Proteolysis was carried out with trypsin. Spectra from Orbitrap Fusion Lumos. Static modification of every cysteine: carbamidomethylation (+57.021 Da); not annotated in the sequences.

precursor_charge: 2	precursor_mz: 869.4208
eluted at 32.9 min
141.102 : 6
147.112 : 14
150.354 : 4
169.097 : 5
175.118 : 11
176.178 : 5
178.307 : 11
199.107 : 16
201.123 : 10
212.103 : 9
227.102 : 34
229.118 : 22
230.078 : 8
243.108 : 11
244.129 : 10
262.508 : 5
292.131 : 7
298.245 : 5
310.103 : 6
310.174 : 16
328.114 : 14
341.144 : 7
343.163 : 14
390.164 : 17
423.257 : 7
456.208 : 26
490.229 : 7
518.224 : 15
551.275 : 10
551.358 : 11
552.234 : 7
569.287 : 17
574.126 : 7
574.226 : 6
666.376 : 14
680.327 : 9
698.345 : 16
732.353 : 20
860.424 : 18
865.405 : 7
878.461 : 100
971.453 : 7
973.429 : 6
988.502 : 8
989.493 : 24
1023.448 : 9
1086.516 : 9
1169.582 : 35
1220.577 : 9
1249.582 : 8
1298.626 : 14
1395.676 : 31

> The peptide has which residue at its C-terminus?
Residue: lysine (K).

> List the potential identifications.
IDNPEYQPDDKLYK
Est. probability: 0.99
Lower-ranked matches: none found

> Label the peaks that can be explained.
147.112 y1 | 199.107 int. PE-28 | 201.123 a2 | 212.103 int. NP | 227.102 int. PE | 229.118 b2 | 230.078 int. DN | 244.129 int. DK | 292.131 int. YQ | 310.174 y2 | 328.114 int. PDD | 341.144 int. NPE | 343.163 b3 | 390.164 int. PEY | 423.257 y3 | 456.208 int. PDDK | 518.224 int. PEYQ | 551.358 y4 | 552.234 b5-17 | 666.376 y5 | 698.345 y11^2 | 732.353 int. PDDKLY | 860.424 precursor-18^2 | 878.461 y7 | 988.502 y8-18 | 989.493 y8-17 | 1169.582 y9 | 1298.626 y10 | 1395.676 y11

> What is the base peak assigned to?
Peak at m/z 878.461, assigned y7: the last 7 residues (PDDKLYK), charge 1+.